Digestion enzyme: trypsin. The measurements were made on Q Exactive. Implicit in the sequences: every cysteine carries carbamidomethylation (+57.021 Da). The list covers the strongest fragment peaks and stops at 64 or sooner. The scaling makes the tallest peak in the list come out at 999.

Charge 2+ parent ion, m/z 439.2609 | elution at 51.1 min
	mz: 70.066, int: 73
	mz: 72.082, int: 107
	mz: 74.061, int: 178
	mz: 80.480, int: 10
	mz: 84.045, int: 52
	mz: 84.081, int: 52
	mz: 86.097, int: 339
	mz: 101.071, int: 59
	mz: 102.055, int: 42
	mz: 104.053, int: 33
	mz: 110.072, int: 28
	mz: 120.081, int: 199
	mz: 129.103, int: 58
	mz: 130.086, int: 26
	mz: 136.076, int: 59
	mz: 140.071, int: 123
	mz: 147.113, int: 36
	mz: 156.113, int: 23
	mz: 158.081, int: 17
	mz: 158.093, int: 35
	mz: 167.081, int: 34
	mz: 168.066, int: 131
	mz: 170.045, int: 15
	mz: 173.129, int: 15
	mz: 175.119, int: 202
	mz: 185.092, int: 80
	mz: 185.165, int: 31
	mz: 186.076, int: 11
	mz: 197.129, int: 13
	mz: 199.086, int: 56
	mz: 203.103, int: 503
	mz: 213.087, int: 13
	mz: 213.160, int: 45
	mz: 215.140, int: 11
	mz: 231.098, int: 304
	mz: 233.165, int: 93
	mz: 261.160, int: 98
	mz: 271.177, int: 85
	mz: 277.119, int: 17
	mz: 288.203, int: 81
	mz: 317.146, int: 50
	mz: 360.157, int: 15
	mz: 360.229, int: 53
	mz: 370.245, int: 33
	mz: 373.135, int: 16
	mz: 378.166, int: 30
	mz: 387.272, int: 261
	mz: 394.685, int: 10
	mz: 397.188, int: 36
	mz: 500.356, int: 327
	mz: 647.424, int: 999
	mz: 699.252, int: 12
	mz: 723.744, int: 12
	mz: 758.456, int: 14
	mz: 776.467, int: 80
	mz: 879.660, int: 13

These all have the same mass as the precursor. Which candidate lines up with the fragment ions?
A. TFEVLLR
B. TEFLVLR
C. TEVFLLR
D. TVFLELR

Option B. Matched b and y ions per candidate: 5 for A, 8 for B, 5 for C and 3 for D.

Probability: 99%
Matched peaks: 72.082 imm V, 74.061 a1, 84.045 imm E-H2O, 86.097 imm L/I, 102.055 imm E, 120.081 imm F, 158.093 y1-NH3, 175.119 y1, 185.165 internal LV-CO, 203.103 a2, 213.087 b2-H2O, 213.160 internal LV, 231.098 b2, 233.165 internal FL-CO, 261.160 internal FL, 271.177 y2-NH3, 277.119 internal EF, 288.203 y2, 360.157 b3-H2O, 360.229 internal FLV, 370.245 y3-NH3, 378.166 b3, 387.272 y3, 500.356 y4, 647.424 y5, 758.456 y6-H2O, 776.467 y6